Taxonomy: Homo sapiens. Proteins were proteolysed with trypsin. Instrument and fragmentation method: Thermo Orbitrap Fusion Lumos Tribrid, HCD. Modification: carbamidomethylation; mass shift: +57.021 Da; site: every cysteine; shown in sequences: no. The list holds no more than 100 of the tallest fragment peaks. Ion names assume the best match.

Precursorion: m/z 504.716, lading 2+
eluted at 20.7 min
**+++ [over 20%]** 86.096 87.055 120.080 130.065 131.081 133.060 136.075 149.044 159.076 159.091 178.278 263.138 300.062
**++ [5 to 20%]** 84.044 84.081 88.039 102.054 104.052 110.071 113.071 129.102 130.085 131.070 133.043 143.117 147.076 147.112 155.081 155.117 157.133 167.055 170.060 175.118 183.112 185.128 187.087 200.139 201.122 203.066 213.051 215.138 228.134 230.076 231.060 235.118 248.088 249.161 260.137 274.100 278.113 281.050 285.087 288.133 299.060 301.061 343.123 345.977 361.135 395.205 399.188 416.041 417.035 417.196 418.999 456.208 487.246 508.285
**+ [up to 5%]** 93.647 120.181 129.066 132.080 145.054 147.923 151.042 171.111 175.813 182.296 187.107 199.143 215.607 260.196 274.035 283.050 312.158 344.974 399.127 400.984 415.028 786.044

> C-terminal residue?
The residue is asparagine (N).

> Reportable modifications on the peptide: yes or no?
No reportable modification.

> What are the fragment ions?
133.060 y1 +N | 248.088 y2 +D | 159.076 b2 +SA | 361.135 b4 +SD | 230.076 y2-H2O | 231.060 y2-NH3 | 343.123 b4-H2O | 456.208 b5-H2O | 131.081 a2 | 417.196 int SDLT | 86.096 Imm-L/I | 87.055 Imm-N | 88.039 Imm-D | 159.091 Imm-W

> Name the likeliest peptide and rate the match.
SASDLTWDN
Confidence: highly likely, 95%

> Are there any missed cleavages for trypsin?
No, none.

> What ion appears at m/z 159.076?
The peak at m/z 159.076 is the ion b2, which here means the first 2 residues (SA), charge 1+.

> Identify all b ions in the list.
b2 and b4.